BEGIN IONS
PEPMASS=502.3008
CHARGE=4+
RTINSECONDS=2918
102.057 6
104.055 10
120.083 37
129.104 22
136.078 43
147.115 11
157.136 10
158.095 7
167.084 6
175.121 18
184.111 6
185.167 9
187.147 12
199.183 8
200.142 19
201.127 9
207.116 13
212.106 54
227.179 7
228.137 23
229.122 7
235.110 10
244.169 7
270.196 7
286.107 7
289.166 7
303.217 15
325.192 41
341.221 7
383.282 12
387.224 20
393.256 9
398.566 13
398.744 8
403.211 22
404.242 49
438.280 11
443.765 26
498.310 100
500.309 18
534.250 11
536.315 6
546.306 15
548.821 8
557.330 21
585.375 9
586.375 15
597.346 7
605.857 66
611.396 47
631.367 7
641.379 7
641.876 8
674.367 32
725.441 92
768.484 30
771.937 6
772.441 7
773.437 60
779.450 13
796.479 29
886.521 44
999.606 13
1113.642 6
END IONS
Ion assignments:
| m/z | ion |
|---|---|
| 175.121 | y1 |
| 303.217 | y2 |
| 546.306 | y4 |
| 674.367 | y5 |
| 773.437 | y6 |
| 387.224 | y6++ |
| 886.521 | y7 |
| 443.765 | y7++ |
| 999.606 | y8 |
| 500.309 | y8++ |
| 557.330 | y9++ |
| 605.857 | y10++ |
| 404.242 | y10+++ |
| 641.379 | y11++ |
| 270.196 | b2 |
| 383.282 | b3 |
| 498.310 | b4 |
| 611.396 | b5 |
| 725.441 | b6 |
| 796.479 | b7 |
| 398.744 | b7++ |
| 158.095 | y1-NH3 |
| 548.821 | y9-NH3++ |
| 597.346 | y10-NH3++ |
| 779.450 | b7-NH3 |
| 768.484 | a7 |
| 184.111 | internal-PN-CO |
| 199.183 | internal-LL-CO |
| 200.142 | internal-LN-CO |
| 201.127 | internal-LD-CO |
| 212.106 | internal-PN |
| 227.179 | internal-LL |
| 228.137 | internal-LN |
| 229.122 | internal-LD |
| 325.192 | internal-PNI |
| 341.221 | internal-NII |
| 438.280 | internal-PNII |
| 102.057 | imm E |
| 641.876 | y11++ 13C |
First choice: RLLDLNAPNIIVQNEKR
Confidence: 99%
Also possible: nothing close
Elemental formula: C87H152N28O26; Calculated monoisotopic mass: 2005.1433 Da

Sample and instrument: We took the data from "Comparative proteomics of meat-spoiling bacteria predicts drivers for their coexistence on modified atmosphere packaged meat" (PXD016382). Recorded for this sample: material: bacterial cells; medium: meat simulation medium; time: exponential growth phase. Proteolysis was carried out with trypsin. MS2 spectra: HCD, acquired on Q Exactive HF-X.